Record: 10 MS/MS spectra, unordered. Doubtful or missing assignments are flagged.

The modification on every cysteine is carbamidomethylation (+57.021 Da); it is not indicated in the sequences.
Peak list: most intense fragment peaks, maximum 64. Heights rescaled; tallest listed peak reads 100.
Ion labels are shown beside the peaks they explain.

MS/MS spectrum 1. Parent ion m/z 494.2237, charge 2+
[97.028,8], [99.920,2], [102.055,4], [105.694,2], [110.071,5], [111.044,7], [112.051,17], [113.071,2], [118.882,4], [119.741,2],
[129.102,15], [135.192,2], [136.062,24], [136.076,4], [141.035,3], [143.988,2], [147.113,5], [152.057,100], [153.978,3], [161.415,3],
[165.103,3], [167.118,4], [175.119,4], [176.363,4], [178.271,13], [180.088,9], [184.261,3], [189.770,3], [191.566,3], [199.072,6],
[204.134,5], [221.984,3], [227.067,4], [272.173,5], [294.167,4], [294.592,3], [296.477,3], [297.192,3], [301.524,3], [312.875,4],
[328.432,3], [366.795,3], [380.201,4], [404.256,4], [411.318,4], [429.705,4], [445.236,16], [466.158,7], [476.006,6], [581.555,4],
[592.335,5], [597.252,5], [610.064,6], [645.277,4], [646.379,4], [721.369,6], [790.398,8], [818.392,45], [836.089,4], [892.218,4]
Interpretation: unidentified

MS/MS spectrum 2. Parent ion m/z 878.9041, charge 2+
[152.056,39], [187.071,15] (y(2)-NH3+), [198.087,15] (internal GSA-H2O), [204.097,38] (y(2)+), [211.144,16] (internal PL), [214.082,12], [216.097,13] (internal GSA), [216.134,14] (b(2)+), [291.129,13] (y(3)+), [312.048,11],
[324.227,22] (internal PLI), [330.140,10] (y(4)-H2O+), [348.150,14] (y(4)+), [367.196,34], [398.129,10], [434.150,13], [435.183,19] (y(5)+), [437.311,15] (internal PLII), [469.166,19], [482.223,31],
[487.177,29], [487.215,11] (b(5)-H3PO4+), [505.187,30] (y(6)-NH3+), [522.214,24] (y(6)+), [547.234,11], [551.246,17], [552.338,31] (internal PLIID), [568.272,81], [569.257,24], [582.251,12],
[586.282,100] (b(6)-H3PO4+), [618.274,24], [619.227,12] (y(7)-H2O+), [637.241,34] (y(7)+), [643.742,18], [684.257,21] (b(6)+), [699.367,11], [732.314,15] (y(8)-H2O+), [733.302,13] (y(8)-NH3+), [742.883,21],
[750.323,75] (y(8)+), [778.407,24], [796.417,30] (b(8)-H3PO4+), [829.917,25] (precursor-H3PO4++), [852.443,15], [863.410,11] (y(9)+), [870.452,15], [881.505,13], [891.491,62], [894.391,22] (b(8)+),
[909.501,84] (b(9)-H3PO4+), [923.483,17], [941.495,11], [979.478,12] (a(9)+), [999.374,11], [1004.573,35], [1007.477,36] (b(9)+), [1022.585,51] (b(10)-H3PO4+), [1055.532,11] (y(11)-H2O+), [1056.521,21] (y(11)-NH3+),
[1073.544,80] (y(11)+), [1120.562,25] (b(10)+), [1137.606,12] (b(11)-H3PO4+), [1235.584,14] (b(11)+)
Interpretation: SKDS[+79.9663]SVPLIIDSSGSAN
Probability: 50%
Competing matches: SKDSS[+79.9663]VPLIIDSSGSAN (confidence 45%)
The site of the modification is ambiguous.

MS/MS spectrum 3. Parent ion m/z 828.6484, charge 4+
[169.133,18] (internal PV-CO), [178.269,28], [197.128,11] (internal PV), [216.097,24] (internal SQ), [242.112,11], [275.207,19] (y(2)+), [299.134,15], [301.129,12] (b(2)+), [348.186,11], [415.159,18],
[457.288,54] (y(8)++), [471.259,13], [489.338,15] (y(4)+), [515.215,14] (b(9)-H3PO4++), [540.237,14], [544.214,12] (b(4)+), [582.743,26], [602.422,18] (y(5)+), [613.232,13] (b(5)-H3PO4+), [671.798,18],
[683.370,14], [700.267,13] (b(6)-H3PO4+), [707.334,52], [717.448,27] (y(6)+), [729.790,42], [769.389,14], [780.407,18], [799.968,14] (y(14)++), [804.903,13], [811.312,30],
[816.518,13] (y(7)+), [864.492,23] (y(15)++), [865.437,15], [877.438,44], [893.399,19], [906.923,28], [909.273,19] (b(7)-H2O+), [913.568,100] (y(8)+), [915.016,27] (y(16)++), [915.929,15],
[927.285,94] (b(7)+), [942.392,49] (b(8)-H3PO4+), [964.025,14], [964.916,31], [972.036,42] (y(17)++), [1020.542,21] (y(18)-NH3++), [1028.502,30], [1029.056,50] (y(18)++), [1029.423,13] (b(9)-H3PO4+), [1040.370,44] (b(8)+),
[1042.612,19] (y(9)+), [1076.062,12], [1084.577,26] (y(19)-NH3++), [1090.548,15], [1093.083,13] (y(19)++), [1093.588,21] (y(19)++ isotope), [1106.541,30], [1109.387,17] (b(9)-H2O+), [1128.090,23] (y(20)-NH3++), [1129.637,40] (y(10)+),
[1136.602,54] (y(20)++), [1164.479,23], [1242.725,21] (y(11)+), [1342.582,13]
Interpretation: HYNES[+79.9663]SELSQNNTEIDKLSEPVDITIKK
Probability: 85%
Competing matches: HYNESS[+79.9663]ELSQNNTEIDKLSEPVDITIKK (confidence 15%)
The site of the modification is ambiguous.
Elemental formula: C138H224N37O55P
Matched intensity: 61%
Backbone bonds with an ion: 19 of 27

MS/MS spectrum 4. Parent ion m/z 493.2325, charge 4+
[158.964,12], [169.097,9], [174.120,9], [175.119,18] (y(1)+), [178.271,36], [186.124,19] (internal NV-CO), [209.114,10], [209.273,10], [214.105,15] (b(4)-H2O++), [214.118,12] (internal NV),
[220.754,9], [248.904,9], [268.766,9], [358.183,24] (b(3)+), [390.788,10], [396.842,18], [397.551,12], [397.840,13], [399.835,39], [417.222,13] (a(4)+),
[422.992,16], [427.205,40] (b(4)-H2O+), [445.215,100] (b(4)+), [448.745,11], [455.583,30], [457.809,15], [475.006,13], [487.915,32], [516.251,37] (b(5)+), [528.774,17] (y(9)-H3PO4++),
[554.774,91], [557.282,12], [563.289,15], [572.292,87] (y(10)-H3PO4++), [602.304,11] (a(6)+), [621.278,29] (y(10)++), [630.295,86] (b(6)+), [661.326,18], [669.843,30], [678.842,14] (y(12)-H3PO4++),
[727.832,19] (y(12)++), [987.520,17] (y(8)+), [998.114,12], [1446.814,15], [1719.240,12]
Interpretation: RSNSANVSS[+79.9663]PESEKNKR
Probability: 90%
Competing matches: RSNSANVSSPES[+79.9663]EKNKR (confidence 5%)
The site of the modification is ambiguous.
Elemental formula: C74H129N28O33P
Matched intensity: 51%
Backbone bonds with an ion: 7 of 16

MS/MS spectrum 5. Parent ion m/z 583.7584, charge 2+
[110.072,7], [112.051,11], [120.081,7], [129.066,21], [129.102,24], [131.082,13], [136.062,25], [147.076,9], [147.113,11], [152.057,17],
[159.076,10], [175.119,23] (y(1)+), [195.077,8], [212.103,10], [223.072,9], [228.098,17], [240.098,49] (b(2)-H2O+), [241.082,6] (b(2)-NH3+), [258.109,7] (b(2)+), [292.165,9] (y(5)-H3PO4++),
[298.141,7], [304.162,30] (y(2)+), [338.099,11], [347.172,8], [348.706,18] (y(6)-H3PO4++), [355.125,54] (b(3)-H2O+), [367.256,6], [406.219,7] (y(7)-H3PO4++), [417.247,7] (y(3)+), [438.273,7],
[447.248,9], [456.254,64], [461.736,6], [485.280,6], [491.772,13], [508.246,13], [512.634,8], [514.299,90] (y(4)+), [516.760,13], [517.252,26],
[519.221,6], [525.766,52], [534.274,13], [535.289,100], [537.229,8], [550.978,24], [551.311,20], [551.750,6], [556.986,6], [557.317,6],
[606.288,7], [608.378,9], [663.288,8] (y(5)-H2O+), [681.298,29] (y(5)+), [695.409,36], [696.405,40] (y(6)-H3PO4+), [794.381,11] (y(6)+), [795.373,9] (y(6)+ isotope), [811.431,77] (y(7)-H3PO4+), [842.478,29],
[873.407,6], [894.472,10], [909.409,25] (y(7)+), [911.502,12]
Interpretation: EQDLS[+79.9663]PIER
Probability: 99%
Elemental formula: C45H76N13O21P
Matched intensity: 40%
Backbone bonds with an ion: 7 of 8

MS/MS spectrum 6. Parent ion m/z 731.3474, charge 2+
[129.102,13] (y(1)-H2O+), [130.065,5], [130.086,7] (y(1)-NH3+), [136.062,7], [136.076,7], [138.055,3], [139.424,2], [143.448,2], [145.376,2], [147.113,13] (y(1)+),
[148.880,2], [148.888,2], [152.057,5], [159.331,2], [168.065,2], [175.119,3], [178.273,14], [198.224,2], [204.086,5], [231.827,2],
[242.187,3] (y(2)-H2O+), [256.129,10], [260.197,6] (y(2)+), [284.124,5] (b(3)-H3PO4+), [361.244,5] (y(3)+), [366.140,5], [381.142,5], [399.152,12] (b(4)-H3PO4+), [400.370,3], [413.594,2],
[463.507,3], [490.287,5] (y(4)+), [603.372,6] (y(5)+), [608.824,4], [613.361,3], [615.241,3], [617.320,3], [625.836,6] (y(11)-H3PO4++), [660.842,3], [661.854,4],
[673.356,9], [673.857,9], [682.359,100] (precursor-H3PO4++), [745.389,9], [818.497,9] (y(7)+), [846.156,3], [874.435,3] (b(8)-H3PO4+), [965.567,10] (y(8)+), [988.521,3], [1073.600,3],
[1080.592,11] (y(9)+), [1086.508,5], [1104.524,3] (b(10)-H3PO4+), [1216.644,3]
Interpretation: [+42.0106]-AST[+79.9663]DFSKIETLK
Probability: 70%
Competing matches: [+42.0106]-AS[+79.9663]TDFSKIETLK (confidence 30%)
The site of the modification is ambiguous.

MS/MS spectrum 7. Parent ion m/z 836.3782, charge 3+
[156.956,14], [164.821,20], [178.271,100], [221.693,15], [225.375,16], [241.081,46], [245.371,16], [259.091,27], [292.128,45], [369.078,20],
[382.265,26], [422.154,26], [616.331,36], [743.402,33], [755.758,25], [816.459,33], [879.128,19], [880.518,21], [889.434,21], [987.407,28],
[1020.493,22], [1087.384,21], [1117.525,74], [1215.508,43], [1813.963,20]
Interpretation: not identified

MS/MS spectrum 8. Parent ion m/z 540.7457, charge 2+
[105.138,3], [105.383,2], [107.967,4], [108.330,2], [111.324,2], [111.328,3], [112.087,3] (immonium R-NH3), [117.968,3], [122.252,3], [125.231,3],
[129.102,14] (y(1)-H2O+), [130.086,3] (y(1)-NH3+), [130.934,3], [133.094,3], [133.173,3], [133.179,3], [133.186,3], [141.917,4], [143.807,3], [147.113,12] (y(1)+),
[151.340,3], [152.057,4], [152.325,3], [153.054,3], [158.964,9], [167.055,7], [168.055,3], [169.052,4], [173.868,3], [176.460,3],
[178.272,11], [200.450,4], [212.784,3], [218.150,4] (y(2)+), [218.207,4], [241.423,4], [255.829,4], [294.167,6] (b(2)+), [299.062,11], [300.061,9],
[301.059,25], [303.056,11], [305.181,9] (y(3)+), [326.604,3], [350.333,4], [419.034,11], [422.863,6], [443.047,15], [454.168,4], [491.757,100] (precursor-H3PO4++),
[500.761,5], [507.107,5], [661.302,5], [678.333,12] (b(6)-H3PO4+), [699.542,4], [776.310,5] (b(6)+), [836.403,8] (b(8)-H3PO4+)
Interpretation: RHS[+79.9663]SLDSAK
Probability: 65%
Competing matches: RHSS[+79.9663]LDSAK (confidence 35%)
The site of the modification is ambiguous.

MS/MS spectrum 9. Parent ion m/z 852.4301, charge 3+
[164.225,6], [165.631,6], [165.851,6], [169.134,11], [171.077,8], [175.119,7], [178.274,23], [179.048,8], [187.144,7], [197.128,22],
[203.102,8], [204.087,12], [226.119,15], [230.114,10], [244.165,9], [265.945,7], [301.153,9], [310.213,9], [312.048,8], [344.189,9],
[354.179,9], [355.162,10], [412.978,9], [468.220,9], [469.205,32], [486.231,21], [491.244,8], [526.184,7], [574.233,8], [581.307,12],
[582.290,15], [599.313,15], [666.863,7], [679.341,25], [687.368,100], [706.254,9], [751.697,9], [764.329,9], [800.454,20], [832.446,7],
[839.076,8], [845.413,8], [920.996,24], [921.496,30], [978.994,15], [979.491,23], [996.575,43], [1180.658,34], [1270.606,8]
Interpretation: unidentified

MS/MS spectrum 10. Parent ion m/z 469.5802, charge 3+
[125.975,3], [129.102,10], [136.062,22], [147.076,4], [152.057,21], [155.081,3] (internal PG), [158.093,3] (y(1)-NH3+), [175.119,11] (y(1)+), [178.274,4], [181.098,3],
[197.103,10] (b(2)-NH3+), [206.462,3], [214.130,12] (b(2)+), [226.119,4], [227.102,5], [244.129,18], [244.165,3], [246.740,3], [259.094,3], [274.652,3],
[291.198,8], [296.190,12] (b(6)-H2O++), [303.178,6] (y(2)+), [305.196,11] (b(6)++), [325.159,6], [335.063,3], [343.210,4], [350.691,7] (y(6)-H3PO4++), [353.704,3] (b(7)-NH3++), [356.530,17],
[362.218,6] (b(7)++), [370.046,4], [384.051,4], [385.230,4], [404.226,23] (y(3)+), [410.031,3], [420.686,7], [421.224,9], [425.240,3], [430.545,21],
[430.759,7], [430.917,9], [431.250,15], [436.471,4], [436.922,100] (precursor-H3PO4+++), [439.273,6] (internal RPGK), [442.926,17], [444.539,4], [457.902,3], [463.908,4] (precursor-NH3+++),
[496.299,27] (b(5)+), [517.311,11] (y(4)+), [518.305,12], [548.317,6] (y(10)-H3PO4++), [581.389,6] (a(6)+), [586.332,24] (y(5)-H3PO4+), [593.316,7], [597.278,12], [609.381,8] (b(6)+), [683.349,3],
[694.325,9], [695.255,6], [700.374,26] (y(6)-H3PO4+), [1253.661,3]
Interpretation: GRPGKINS[+79.9663]LTQR
Probability: 99%
Elemental formula: C55H100N21O20P
Matched intensity: 51%
Backbone bonds with an ion: 8 of 11

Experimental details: The study covers Saccharomyces cerevisiae and Homo sapiens. The study asks how TORC1 controls dormant ribosomes held by the preservation factor Stm1 under rapamycin or nitrogen starvation, and whether TORC1 phosphorylates Stm1 on re-feeding; the mammalian ortholog SERBP1 is also studied. Instrument for these spectra: Orbitrap Fusion Lumos.